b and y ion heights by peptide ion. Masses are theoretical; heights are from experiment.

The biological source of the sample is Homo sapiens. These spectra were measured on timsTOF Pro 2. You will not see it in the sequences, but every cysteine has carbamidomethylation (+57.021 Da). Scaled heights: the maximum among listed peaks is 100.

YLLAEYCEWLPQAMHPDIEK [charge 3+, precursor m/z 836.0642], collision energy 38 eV
1058.977   100 = y17 2+, 277.155   79 = b2, 601.319   52 = y5, 639.829   48 = y11 2+, 1180.540   45 = b19 2+, 1059.477   43 = b17 2+, 958.937   39 = y15 2+, 583.287   39 = y10 2+, 390.239   38 = b3, 435.213   36 = y7 2+,
869.419   35 = y7, 1116.019   34 = b18 2+, 389.239   31 = y3, 1278.651   26 = y11, 1165.567   24 = y10, 504.266   20 = y4, 738.378   19 = y6, 534.761   11 = y9 2+, 1115.519   11 = y18 2+, 1068.514   10 = y9,
590.318   9 = b5, 1438.671   8 = b11

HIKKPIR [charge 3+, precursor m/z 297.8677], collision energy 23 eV
385.256   100 = y3, 251.150   65 = b2, 513.351   33 = y4, 288.203   24 = y2, 641.446   15 = y5

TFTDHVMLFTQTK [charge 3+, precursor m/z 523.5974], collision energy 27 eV
602.257   100 = b5, 1193.566   98 = b10, 737.419   94 = y6, 552.797   85 = y9 2+, 660.834   77 = y11 2+, 610.311   68 = y10 2+, 624.335   60 = y5, 734.369   49 = y12 2+, 967.528   49 = y8, 477.267   42 = y4,
832.366   21 = b7, 376.219   19 = y3, 868.460   19 = y7

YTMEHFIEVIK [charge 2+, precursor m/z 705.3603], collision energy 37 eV
265.118   100 = b2, 260.197   85 = y2, 1263.608   83 = b10, 396.159   70 = b3, 748.460   60 = y6, 359.265   58 = y3, 525.201   54 = b4, 1150.524   49 = b9, 809.329   45 = b6, 885.519   45 = y7,
662.260   43 = b5, 488.308   32 = y4, 922.413   31 = b7, 1051.455   30 = b8, 1145.602   29 = y9, 1014.562   27 = y8, 601.392   26 = y5, 1246.650   26 = y10